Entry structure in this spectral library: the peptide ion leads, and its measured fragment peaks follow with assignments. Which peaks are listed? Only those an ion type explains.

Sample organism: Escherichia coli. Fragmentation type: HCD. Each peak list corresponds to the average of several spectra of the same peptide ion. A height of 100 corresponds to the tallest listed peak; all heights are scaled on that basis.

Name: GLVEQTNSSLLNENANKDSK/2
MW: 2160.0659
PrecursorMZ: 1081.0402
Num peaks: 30
171.114 36 b_2
229.120 30 int. VE
234.146 74 y_2
270.183 56 b_3
349.174 46 y_3
399.227 30 b_4
477.268 22 y_4
591.313 30 y_5
662.351 30 y_6
776.395 41 y_7
873.426 27 y_16-NH3(2+)
881.938 20 y_16(2+)
905.438 32 y_8
946.460 38 y_17(2+)
995.991 24 y_18(2+)
1002.458 23 y_9-NH3
1019.481 92 y_9
1072.040 39 parent-H2O(2+)
1072.538 100 parent-NH3(2+)
1132.565 72 y_10
1245.651 34 y_11
1332.685 49 y_12
1419.719 55 y_13
1516.744 18 y_14-NH3
1533.763 61 y_14
1617.783 19 y_15-NH3
1634.809 67 y_15
1745.839 19 y_16-NH3
1891.901 19 y_17
1927.953 24 b_18
Chance of being right: 99%

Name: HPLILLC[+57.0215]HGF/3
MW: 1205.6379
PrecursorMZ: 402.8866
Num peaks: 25
86.097 100 Imm-L/I
110.072 27 Imm-H
120.081 9 Imm-F
166.086 7 y_1
183.149 3 int. PL-CO
195.088 7 int. HG
211.144 8 int. PL
235.119 24 b_2
270.102 3 int. C[+57.0215]H-CO
298.096 21 int. C[+57.0215]H
324.228 5 int. PLI
330.192 33 b_3-H2O
348.203 21 b_3
355.118 4 int. C[+57.0215]HG
360.166 21 y_3
411.180 6 int. LC[+57.0215]H
433.292 5 a_4
443.276 9 b_4-H2O
461.286 26 b_4
520.197 13 y_4
546.377 3 a_5
556.360 4 b_5-H2O
574.370 7 b_5
633.281 9 y_5
746.366 2 y_6
Chance of being right: 99%

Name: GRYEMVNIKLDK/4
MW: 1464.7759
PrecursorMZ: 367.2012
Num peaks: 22
102.056 30 Imm-E
104.053 43 Imm-M
129.103 100 y_1-H2O
130.087 31 y_1-NH3
136.076 98 Imm-Y
147.113 42 y_1
197.104 64 b_2-NH3
203.122 38 int. MV-CO
214.132 54 b_2
215.139 21 b_2 M+1
231.117 9 int. MV
262.140 15 y_2
357.214 15 y_3-H2O
375.226 18 y_3
377.194 27 b_3
415.262 31 y_7(2+)
478.241 14 a_4
503.321 27 y_4
506.237 39 b_4
536.300 11 y_9-H2O(2+)
616.405 19 y_5
730.446 35 y_6
Chance of being right: 99%